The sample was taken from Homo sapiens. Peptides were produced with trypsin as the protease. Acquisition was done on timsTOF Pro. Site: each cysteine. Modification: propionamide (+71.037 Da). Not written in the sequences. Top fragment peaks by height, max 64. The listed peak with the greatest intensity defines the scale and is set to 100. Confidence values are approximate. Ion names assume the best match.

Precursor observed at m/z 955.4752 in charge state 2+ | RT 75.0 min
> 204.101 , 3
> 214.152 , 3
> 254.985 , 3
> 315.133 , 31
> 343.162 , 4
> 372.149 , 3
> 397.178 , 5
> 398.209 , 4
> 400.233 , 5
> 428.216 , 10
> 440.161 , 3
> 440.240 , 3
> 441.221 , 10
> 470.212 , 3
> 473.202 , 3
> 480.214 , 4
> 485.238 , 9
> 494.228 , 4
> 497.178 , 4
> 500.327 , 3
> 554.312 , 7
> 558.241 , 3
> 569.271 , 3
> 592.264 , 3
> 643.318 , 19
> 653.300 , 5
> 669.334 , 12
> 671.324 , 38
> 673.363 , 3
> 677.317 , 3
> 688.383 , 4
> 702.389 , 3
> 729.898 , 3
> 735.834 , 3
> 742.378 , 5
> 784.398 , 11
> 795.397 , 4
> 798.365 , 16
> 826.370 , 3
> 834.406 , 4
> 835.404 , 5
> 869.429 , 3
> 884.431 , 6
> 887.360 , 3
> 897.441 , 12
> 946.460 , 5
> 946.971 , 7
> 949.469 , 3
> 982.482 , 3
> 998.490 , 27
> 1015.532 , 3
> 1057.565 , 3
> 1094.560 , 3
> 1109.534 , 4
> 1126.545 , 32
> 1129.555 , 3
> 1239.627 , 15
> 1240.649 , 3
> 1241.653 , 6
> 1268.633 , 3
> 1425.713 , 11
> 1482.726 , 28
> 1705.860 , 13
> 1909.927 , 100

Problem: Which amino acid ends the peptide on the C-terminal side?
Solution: R, that is, arginine.

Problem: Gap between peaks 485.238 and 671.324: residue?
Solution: The step is 186.086; tryptophan (W) has residue mass 186.079 and matches it.

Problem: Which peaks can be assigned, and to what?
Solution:
mz,ion
671.324,b6
1126.545,y9
315.133,b3
1482.726,y12
998.490,y8
643.318,a6
798.365,y6
1239.627,y10
1705.860,y14-18
897.441,y7
669.334,y5
784.398,b7
1425.713,y11
441.221,y3
428.216,b4
485.238,b5
946.971,p-17^2
554.312,y4
653.300,b6-18
946.460,p-18^2
1109.534,y9-17
795.397,b14-17^2
1094.560,b10-18

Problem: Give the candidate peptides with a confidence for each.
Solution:
1) DAQIGWIQTVEDLHER | confident

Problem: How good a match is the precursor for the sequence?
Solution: From the calculated m/z, 955.4738, an error of +1.5 ppm follows.